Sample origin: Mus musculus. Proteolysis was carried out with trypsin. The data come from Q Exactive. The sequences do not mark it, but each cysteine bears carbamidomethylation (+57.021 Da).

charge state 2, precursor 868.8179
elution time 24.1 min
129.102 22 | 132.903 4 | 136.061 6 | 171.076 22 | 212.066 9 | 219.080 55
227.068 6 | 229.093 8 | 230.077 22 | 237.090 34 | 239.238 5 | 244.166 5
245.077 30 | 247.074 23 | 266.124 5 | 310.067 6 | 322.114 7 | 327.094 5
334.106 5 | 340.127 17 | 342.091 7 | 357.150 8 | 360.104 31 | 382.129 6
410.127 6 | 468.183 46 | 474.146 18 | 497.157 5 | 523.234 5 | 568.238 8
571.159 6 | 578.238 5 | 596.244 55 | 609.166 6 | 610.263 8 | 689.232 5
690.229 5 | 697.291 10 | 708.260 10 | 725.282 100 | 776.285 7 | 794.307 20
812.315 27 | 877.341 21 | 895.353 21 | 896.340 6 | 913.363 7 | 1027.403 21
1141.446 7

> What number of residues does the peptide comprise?
The peptide is 15 residues long.

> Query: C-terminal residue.
Serine (S)

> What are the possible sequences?
* DSHQQESTNNDEDMS | high

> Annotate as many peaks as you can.
ion	m/z
y2-H2O	219.080
int DE-H2O	227.068
int NN	229.093
int ND	230.077
y2	237.090
int DE	245.077
int DM	247.074
int HQ	266.124
b3-H2O	322.114
y3-H2O	334.106
b3	340.127
int DED-H2O	342.091
int DED	360.104
b4	468.183
int NDED	474.146
b5	596.244
a6	697.291
b6-NH3	708.260
b6	725.282
b7-H2O	794.307
b7	812.315
b8-H2O	895.353
b8-NH3	896.340
b8	913.363
b9	1027.403
b10	1141.446

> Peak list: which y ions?
y2.

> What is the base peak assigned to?
Peak at m/z 725.282, assigned b6: the first 6 residues (DSHQQE), charge 1+.

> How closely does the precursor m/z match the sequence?
A theoretical m/z of 868.8187 puts the error at -0.9 ppm.

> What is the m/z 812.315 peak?
Ion b7 is the peak at m/z 812.315: the first 7 residues (DSHQQES), charge 1+.